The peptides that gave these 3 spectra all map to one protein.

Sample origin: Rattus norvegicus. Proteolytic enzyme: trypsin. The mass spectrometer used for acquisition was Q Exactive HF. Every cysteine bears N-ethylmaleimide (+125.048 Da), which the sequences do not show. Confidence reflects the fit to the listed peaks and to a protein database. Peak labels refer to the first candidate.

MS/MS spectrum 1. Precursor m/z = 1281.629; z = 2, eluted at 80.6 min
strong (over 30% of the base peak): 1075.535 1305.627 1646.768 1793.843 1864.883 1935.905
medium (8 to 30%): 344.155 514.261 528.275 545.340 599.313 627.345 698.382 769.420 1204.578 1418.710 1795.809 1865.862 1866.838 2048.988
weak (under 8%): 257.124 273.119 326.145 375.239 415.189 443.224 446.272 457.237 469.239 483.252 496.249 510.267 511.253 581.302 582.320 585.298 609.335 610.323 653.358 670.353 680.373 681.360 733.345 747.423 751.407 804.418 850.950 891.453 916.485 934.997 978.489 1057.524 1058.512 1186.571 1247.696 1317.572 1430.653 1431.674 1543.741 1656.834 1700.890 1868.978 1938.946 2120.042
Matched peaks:
257.12 GQA internal
273.12 SGQ internal
344.16 ASGQ internal
375.24 y3
443.22 b5
446.27 y4
496.25 b6-H2O
514.26 b6
545.34 y5
609.34 b7-H2O
610.32 b7-NH3
627.35 b7
680.37 b8-H2O
681.36 b8-NH3
698.38 b8
751.41 b9-H2O
769.42 b9
804.42 y8
891.45 y9
916.49 b10
978.49 y10
1057.52 y11-H2O
1058.51 y11-NH3
1075.54 y11
1186.57 y12-H2O
1204.58 y12
1305.63 y13
1418.71 y14
1646.77 y15
1793.84 y16
1864.88 y17
1935.91 y18
2048.99 y19
2120.04 y20
Possible peptides:
* VASGQALAAFCLTEPSSGSDVASIR	99%

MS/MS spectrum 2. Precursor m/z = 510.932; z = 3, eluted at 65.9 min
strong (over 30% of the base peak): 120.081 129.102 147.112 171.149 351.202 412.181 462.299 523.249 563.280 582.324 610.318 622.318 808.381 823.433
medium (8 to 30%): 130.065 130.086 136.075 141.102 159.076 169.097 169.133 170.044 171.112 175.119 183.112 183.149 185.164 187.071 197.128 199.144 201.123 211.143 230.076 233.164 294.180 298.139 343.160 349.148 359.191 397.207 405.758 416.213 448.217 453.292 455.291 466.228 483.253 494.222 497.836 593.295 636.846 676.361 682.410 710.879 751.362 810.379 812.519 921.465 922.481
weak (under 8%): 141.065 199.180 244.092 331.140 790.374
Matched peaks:
120.08 imm(F)
129.10 y1-H2O
130.09 y1-NH3
141.10 PA-CO internal
147.11 y1
159.08 GE-CO internal
169.10 PA internal
169.13 a2
171.11 LG internal
187.07 GE internal
197.13 b2
230.08 GDG internal
244.09 EN internal
294.18 y2
298.14 PAE internal
343.16 ENV internal
351.20 y3
397.21 b4
412.18 PAEN internal
448.22 y4-H2O
466.23 y4
494.22 b5-NH3
523.25 y5
582.32 a6
593.30 b6-NH3
610.32 b6
622.32 y6
751.36 y7
790.37 y8-H2O
808.38 y8
921.47 y9
Possible peptides:
* VPAENVLGEVGDGFK	99%
Likely co-fragmented peptide: VVFIFGPDK, 2+, precursor 511.29. Ions: b2 199.14, y3 359.19, y4 416.21, y5 563.28, y6 676.36, y7 823.43

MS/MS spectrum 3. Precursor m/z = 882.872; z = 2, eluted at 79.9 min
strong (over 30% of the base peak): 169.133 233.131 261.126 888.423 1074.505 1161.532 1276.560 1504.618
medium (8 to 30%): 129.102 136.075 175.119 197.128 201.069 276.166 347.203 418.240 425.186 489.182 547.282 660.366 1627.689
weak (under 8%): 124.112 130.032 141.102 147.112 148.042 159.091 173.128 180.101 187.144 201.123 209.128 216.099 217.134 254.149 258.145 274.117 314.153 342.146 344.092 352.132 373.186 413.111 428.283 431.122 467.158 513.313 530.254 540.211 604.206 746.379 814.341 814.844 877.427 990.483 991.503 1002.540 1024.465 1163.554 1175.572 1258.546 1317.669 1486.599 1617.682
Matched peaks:
159.09 imm(W)
175.12 y1
197.13 b2-CH4SO
233.13 a2
261.13 b2
274.12 SW internal
276.17 y2
314.15 LC-CO internal
342.15 LC internal
344.09 CD internal
347.20 y3
413.11 CDS-H2O internal
418.24 y4
425.19 b3-CH4SO
431.12 CDS internal
489.18 b3
530.25 y5-NH3
540.21 b4-CH4SO
547.28 y5
604.21 b4
660.37 y6
888.42 y7
1074.51 y8
1161.53 y9
1258.55 y10-H2O
1276.56 y10
1486.60 y11-H2O
1504.62 y11
Possible peptides:
* M[Oxidation]LCDSWCIEAATR	99%

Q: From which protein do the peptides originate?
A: Very long-chain specific acyl-CoA dehydrogenase, mitochondrial (Acadvl, P45953).

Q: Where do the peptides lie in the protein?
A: VASGQALAAFCLTEPSSGSDVASIR (205-229), VPAENVLGEVGDGFK (317-331), MLCDSWCIEAATR (601-613).

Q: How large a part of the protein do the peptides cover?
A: 8% coverage, from 53 of 655 residues.